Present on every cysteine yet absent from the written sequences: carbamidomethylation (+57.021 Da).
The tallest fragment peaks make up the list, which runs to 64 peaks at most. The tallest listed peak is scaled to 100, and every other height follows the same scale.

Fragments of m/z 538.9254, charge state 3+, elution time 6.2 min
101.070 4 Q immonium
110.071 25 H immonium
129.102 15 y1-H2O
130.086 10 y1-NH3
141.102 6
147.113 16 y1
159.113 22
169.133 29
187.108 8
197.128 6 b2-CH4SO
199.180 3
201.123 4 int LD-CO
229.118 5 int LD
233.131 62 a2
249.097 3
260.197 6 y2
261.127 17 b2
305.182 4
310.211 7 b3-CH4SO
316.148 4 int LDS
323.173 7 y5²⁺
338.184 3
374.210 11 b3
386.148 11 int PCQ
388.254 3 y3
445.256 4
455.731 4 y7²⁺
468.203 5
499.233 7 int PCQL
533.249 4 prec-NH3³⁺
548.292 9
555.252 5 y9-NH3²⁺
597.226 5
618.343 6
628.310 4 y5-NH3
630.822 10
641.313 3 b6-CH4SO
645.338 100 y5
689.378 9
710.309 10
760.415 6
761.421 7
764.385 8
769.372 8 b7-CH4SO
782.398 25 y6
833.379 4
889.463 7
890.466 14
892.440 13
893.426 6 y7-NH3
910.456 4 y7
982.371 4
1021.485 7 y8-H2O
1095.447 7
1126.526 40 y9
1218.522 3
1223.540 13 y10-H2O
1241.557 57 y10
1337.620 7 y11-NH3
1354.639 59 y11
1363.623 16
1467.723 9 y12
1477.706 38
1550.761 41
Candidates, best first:
1. M[Oxidation]LLDSEQHPCQLK (very high, 99%)
Molecular formula: C67H111N19O23S2; Calculated monoisotopic mass: 1613.7542 Da; Cleavages seen: 10 of 12; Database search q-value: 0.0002; Measured neutral mass: 1613.754 Da; Order taken from the database: S5-E6, P9-C10

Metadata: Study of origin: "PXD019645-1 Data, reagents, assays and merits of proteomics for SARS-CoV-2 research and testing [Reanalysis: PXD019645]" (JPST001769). For digestion, trypsin was used. Instrument: Orbitrap Fusion Lumos.